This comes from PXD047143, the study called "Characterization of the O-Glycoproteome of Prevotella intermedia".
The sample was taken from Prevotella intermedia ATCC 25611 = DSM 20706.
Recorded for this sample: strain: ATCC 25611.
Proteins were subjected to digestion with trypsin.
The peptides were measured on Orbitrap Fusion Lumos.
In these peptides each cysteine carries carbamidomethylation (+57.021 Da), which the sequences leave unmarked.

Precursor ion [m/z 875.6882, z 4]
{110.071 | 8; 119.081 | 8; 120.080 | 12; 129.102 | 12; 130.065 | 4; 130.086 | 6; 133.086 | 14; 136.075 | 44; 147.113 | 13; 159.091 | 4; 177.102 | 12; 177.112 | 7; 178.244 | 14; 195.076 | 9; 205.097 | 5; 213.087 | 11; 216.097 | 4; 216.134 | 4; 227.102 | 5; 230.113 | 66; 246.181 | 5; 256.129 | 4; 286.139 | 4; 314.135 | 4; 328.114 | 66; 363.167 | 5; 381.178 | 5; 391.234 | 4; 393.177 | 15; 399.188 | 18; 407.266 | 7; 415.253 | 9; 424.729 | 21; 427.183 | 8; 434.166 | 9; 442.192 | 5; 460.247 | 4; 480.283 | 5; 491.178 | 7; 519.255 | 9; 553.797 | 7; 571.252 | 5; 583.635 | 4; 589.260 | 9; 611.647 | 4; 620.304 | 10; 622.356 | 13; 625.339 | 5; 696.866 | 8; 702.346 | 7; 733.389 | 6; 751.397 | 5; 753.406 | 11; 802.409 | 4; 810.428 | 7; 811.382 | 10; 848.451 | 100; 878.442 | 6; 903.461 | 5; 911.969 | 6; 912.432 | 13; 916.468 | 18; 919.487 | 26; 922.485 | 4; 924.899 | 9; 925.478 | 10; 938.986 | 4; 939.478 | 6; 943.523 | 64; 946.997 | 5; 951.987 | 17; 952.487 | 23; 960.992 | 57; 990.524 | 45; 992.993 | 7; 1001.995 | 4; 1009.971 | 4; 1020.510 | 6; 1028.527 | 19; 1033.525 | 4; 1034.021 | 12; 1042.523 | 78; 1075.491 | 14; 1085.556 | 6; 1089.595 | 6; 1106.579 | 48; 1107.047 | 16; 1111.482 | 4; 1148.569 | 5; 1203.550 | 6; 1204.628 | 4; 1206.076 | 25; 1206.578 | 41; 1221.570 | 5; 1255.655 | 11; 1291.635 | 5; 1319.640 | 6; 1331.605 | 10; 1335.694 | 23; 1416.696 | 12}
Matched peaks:
y7: 848.451
b18++: 1042.523
internal PDD: 328.114
b17++: 960.992
y9: 990.524
immonium Y: 136.075
b21++ isotope: 1206.578
y8: 919.487
b21++: 1206.076
b17-NH3++: 952.487
y7++: 424.729
b16-H2O++: 916.468
b17-H2O++: 951.987
y5: 622.356
y1: 147.113
y1-H2O: 129.102
y13: 1416.696
immonium F: 120.080
internal PD: 213.087
b13++: 753.406
b11: 1255.655
b16++: 925.478
internal PESQF: 589.260
b12++: 696.866
internal PDDV: 427.183
immonium H: 110.071
internal PESQFI: 702.346
internal YPDD: 491.178
y3: 407.266
b14++: 810.428
b9: 1085.556
y12: 1319.640
y1-NH3: 130.086
y6-H2O: 733.389
y10: 1089.595
internal PESQ: 442.192
b5: 625.339
b20++: 1148.569
internal SQF: 363.167
y6: 751.397
internal PE: 227.102
b18-H2O++: 1033.525
internal DVA: 286.139
y11: 1204.628
internal SQ: 216.097
internal PES: 314.135
y8++: 460.247
b15+++: 583.635
Match: KRQPDMVMVAVHLNETAYPDDVAAPESQFIK (prob. 0.95)
Precursor error: -1.1 ppm
Share of listed intensity explained: 59%